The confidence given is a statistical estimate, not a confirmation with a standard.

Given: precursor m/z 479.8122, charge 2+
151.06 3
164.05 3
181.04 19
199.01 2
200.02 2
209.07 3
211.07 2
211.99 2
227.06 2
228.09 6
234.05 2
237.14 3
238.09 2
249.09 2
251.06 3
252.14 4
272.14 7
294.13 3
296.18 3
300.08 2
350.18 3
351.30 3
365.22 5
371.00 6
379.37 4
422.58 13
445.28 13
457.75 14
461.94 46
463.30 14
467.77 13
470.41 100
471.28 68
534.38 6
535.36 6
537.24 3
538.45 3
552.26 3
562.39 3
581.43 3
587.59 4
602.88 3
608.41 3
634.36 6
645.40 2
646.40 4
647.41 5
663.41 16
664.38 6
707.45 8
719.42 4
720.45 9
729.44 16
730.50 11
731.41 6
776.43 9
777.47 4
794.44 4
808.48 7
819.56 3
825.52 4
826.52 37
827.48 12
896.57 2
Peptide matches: {"K[+4.0251]YQIAVTK[+4.0251]": "90%", "K[+4.0251]YQLAVTK[+4.0251]": "5%"}
The sequence fits with Ile and with Leu.
Theoretical neutral mass: 957.6099 Da
Share of listed intensity explained: 35%
Cleavages seen: 7 of 7
Observed mass: 957.610 Da
Assigned peaks under the best match:
y1: 151.06
y2: 252.14
y3: 351.30
y5: 535.36
y6: 663.41
y7: 826.52
b2: 296.18
b4: 537.24
b5: 608.41
b6: 707.45
y6-H2O: 645.40
y6-NH3: 646.40
prec-H2O++: 470.41
y6 13C: 664.38
y7 13C: 827.48

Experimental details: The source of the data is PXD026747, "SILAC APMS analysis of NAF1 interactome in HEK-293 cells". The sample was obtained from Homo sapiens. Affinity purification of GFP-tagged H/ACA RNP proteins (NAF1, NHP2, GAR1) from inducible HEK293 cells with SILAC labelling against control cells without the tagged protein. The aim is to map the interactome and the assembly intermediates of box H/ACA RNPs. Sample conditions: strain: Flp-In T-REx 293; material: cells; time: 3 h induction. Peptides were produced with trypsin as the protease. Analysis was carried out on LTQ Orbitrap Elite. MS2 resolution: low (0.5 m/z tolerance).